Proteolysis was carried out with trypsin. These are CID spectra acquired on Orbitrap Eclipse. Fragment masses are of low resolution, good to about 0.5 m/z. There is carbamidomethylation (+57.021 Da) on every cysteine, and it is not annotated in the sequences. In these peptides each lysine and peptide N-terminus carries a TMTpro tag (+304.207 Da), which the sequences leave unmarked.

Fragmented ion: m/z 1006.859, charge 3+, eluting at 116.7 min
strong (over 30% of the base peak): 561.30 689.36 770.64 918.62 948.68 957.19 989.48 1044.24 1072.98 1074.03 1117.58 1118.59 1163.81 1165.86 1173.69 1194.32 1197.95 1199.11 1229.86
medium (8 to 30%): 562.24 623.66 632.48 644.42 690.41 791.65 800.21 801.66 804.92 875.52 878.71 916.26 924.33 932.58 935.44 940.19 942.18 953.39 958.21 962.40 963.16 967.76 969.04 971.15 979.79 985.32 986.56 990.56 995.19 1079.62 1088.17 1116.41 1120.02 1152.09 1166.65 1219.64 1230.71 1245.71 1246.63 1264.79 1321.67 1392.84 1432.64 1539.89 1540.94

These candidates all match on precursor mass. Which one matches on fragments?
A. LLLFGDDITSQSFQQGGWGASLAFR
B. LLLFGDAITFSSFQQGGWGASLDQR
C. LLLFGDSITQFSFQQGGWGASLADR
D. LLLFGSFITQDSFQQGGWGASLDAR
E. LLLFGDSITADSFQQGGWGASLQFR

Chosen: C (LLLFGDSITQFSFQQGGWGASLADR). Matched fragment ions of the b and y series: 4 for A, 6 for B, 17 for C, 15 for D and 6 for E.

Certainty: almost certain
Fragment ions:
| m/z | ion |
|---|---|
| 689.36 | y7 |
| 1165.86 | b18^2 |
| 770.64 | b11^2 |
| 1229.86 | b20^2 |
| 989.48 | y10 |
| 1163.81 | b8 |
| 1044.24 | b16^2 |
| 1117.58 | y11 |
| 1194.32 | b19^2 |
| 561.30 | y5 |
| 1072.98 | b17^2 |
| 1118.59 | y11 isotope |
| 1264.79 | b9 |
| 878.71 | b13-H2O^2 |
| 1392.84 | b10 |
| 875.52 | y8 |
| 985.32 | y18^2 |
| 690.41 | y7 isotope |
| 1539.89 | b11 |
| 932.58 | y9 |
| 791.65 | b4 |
| 1540.94 | b11 isotope |
| 1245.71 | y12 |
| 1246.63 | y12 isotope |
| 623.66 | y12^2 |
| 990.56 | y10 isotope |
| 804.92 | y15-H2O^2 or b12-H2O^2 |
| 632.48 | y6 |
| 644.42 | b3 |